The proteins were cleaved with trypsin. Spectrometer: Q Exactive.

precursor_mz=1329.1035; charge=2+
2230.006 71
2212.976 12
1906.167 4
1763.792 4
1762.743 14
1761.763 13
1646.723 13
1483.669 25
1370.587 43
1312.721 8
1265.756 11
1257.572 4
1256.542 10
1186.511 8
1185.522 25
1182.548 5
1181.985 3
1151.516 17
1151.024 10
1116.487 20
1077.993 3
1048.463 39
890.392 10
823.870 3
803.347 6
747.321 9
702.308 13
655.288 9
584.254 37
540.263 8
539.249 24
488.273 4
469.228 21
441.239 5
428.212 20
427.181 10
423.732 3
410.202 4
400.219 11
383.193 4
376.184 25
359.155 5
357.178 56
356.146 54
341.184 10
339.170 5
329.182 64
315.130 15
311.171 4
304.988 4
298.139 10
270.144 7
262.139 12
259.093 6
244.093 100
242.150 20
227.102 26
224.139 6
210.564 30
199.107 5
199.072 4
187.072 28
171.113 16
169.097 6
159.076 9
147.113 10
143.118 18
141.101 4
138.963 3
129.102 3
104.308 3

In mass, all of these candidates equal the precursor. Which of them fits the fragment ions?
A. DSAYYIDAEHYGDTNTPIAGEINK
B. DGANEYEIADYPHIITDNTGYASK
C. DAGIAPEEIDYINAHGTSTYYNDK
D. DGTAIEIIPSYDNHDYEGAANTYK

C, i.e. DAGIAPEEIDYINAHGTSTYYNDK. Matches (b and y ions) = 1 for A, 2 for B, 21 for C and 1 for D.

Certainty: very strong
Fragment matches: 129.102: y1-18, 141.101: internal-AP-28, 143.118: internal-GI-28, 147.113: y1, 159.076: a2, 169.097: internal-AP, 171.113: internal-GI, 187.072: b2, 199.107: internal-PE-28, 227.102: internal-PE, 242.150: internal-AGI, 244.093: b3, 259.093: internal-EE, 262.139: y2, 298.139: internal-APE, 329.182: a4, 339.170: b4-18, 356.146: internal-PEE, 357.178: b4, 359.155: y3-17, 376.184: y3, 400.219: a5, 410.202: b5-18, 427.181: internal-APEE, 428.212: b5, 469.228: internal-PEEI, 539.249: y4, 584.254: internal-PEEID, 702.308: y5, 747.321: internal-PEEIDY, 803.347: y6, 823.870: y14(2+), 890.392: y7, 1048.463: y9, 1151.024: y20(2+), 1151.516: y20(2+) 13C, 1185.522: y10, 1256.542: y11, 1370.587: y12, 1483.669: y13, 1646.723: y14, 1761.763: y15, 2212.976: y19-17, 2230.006: y19